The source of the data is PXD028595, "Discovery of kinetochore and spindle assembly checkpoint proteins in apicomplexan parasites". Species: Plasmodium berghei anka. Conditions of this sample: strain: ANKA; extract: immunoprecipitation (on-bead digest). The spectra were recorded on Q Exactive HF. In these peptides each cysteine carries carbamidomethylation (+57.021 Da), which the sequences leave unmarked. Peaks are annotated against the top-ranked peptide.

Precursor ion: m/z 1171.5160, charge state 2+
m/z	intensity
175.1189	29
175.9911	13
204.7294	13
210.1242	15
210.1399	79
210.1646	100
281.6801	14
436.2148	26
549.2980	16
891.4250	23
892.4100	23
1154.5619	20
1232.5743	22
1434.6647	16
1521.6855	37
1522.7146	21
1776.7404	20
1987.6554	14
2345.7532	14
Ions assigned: -
Interpretation: none found